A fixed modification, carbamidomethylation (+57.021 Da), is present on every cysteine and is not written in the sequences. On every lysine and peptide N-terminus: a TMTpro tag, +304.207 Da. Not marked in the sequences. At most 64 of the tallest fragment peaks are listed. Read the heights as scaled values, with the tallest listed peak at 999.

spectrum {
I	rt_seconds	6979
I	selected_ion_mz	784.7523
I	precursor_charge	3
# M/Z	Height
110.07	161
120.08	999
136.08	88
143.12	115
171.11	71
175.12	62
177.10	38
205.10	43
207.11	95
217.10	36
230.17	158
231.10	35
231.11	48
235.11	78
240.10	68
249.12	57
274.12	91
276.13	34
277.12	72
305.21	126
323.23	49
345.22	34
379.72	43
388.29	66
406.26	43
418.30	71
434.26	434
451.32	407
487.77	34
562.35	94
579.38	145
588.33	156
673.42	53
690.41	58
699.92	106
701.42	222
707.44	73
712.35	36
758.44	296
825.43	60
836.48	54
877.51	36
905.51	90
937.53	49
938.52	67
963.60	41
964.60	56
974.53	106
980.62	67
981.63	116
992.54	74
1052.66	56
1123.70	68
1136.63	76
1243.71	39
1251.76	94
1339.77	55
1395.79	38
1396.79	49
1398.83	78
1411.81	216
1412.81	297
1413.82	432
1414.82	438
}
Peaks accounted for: y1 = 451.32; y2 = 579.38; y3 = 707.44; y4 = 836.48; y5 = 937.53; b1 = 434.26; b3 = 588.33; b4 = 701.42; b5 = 758.44; b6 = 905.51; b7 = 992.54; y2-NH3 = 562.35; y3-NH3 = 690.41; b7-H2O = 974.53; a1 = 406.26; a4 = 673.42; a6 = 877.51; int(GL-CO) = 143.12; int(GL) = 171.11; int(GF-CO) = 177.10; int(GF) = 205.10; int(FS-CO) = 207.11; int(FS-H2O) = 217.10; int(TE) = 231.10; int(FT-H2O) = 231.11; int(FS) = 235.11; int(FT) = 249.12; int(FE) = 277.12; imm(F) = 120.08; cleaved tag = 305.21
Candidate: EPGLGFSFEFTEQQK
How sure: 0.99
Modified residues: only the fixed ones
Elemental formula: C96[13C]14H164N20[15N]4O32
Calculated mass: 2351.2295 Da
Mass error: +2.4 ppm
Matched intensity: 55%
From protein: Medium-chain specific acyl-CoA dehydrogenase, mitochondrial (ACADM, P11310)
Organism: Homo sapiens
Order not fixed by the main ion series: P2-G3, F8-F10

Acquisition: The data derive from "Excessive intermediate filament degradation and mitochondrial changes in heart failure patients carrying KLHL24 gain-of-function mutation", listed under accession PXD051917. The sample was sourced from Homo sapiens. Cardiomyocytes were lysed in SDS, reduced, alkylated, digested with trypsin, labelled with TMTpro, pooled and split into 20 high-pH fractions. FFPE heart tissue was digested label-free. Both were run on nanoLC C18 with Orbitrap Exploris 480 DDA. Digestion of the proteins employed trypsin. Recorded with HCD fragmentation (instrument: Orbitrap Exploris 480).